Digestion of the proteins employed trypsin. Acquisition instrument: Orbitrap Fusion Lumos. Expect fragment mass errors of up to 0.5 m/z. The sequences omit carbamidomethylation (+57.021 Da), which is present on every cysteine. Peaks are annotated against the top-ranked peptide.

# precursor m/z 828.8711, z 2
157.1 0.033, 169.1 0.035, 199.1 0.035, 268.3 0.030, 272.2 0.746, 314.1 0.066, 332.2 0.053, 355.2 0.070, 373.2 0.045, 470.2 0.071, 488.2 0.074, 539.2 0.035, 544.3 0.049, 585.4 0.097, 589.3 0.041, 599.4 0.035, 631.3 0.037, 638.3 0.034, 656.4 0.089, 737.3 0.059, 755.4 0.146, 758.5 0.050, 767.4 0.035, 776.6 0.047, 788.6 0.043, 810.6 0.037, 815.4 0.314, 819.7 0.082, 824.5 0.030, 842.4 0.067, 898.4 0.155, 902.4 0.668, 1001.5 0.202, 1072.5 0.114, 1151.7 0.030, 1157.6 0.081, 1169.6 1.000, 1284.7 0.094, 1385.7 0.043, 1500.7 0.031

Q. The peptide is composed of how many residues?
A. 16 residues.

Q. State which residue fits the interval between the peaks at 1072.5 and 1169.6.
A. A difference of 97.1 is observed; it matches proline (P), residue mass 97.1.

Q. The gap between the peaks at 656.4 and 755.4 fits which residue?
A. The step is 99.0; valine (V) has residue mass 99.1 and matches it.

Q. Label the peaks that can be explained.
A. 589.3 = y5, 815.4 = y7, 902.4 = y8, 1001.5 = y9, 1072.5 = y10, 1169.6 = y11, 1284.7 = y12, 1500.7 = y14, 373.2 = b4, 488.2 = b5, 656.4 = b7, 755.4 = b8, 842.4 = b9, 1151.7 = y11-H2O, 355.2 = b4-H2O, 470.2 = b5-H2O, 638.3 = b7-H2O, 737.3 = b8-H2O, 824.5 = b9-H2O, 272.2 = y2 or b3, 585.4 = b6 or y11^2, 819.7 = parent-H2O^2

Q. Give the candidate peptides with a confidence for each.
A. GVDTDPAVSPESDDPR
ID confidence: 0.99

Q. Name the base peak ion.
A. That peak, m/z 1169.6, is y11: the last 11 residues (PAVSPESDDPR), charge 1+.

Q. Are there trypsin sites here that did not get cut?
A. None present.